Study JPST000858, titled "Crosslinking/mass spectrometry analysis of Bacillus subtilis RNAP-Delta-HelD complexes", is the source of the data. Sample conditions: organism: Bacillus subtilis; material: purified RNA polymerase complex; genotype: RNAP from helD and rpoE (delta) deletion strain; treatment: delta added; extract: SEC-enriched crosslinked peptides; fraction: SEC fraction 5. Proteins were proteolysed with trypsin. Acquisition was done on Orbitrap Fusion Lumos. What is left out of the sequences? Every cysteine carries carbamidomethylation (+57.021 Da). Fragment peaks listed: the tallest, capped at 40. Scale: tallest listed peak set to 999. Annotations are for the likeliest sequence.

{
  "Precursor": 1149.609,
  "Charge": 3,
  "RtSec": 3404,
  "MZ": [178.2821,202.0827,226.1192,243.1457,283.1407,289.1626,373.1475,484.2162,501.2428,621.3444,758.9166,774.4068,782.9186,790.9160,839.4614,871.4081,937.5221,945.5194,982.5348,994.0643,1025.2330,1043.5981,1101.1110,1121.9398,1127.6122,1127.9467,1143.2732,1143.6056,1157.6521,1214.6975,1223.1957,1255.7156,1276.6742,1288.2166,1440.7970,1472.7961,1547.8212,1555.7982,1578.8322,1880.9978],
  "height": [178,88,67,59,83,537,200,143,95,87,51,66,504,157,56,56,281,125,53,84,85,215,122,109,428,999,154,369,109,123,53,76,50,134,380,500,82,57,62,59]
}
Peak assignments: 289.16: y3 +GGR, 202.08: b2 +NS, 373.15: b4 +GN, 501.24: b5 +K, 871.41: b8 +PSW, 484.22: b5-NH3, 1143.61: prec-H2O^3
Hits:
1. NSGNKPSWM(+15.99)ILDVLPIIPPEIRPM(+15.99)AQLDGGR (confidence 0.55)
Neutral mass: 3445.805 Da